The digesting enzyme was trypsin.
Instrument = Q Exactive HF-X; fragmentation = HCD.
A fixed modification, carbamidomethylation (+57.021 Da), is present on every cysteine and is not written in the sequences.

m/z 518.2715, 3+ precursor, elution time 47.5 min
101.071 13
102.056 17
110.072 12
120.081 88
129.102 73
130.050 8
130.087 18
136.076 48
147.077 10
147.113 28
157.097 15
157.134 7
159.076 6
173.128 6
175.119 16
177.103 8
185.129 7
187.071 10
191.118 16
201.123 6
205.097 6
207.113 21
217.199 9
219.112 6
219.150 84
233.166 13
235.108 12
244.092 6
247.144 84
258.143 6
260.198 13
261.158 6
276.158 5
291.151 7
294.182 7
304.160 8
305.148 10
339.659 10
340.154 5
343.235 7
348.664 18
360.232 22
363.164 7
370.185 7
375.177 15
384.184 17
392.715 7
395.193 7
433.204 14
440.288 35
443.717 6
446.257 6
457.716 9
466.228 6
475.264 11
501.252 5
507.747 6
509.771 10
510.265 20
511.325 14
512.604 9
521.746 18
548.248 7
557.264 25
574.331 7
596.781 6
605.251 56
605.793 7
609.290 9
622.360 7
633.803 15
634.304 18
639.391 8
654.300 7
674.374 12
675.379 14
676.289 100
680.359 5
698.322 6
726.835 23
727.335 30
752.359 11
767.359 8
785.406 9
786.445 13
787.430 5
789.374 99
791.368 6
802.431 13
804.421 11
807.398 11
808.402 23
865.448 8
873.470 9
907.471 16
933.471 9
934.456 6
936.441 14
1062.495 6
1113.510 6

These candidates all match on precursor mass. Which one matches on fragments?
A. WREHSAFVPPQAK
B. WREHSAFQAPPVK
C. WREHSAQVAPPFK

WREHSAFQAPPVK, labeled B. Totals of matched b and y ions: 9 for A, 16 for B and 8 for C.

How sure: 99%
Annotated peaks:
147.113 y1
343.235 y3
440.288 y4
511.325 y5
639.391 y6
786.445 y7
609.290 b4
305.148 b4^2
348.664 b5^2
767.359 b6
384.184 b6^2
457.716 b7^2
521.746 b8^2
1113.510 b9
557.264 b9^2
605.793 b10^2
129.102 y1-H2O
130.087 y1-NH3
622.360 y6-NH3
339.659 b5-H2O^2
340.154 b5-NH3^2
375.177 b6-H2O^2
596.781 b10-H2O^2
512.604 prec-NH3^3
294.182 internal PPV
101.071 immonium Q
102.056 immonium E
110.072 immonium H
120.081 immonium F
Probable co-eluting peptide: VGEGFEEETVDGRK/3 at m/z 517.91, with b2 157.097, y4 475.264, y5 574.331, y6 675.379, y7 804.421, y8 933.471